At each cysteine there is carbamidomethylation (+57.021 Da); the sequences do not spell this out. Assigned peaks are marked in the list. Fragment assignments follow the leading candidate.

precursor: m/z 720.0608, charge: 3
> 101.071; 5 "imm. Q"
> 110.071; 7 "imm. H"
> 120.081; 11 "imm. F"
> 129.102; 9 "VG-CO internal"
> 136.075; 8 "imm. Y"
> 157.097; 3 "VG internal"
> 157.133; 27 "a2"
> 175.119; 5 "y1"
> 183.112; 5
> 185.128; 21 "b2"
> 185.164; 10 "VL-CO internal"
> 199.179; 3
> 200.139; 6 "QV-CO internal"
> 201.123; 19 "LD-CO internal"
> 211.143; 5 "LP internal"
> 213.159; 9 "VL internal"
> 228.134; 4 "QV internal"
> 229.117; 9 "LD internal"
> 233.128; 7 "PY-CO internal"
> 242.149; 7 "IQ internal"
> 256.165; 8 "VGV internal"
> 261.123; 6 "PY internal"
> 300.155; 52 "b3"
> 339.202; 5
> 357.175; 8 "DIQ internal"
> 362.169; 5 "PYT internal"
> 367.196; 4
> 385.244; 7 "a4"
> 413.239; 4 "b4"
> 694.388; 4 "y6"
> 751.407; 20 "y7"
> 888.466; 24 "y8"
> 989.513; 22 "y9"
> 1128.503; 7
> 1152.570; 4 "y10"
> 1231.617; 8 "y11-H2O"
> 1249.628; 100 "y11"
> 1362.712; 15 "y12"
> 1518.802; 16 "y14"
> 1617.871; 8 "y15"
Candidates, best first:
- ALDIQVGVLPYTHGSALFTR (prob. 99%)
Chemical formula: C99H156N26O28 | Monoisotopic mass: 2157.1582 Da | Precursor error: +1.1 ppm | Bonds covered: 13 of 19 | Residues the ladder does not order: A1-L2, G7-V8, S15-T19

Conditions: Proteolysis: trypsin. Run on Q Exactive. Processing: isotope clusters collapsed and converted to charge 1; other peaks left as measured.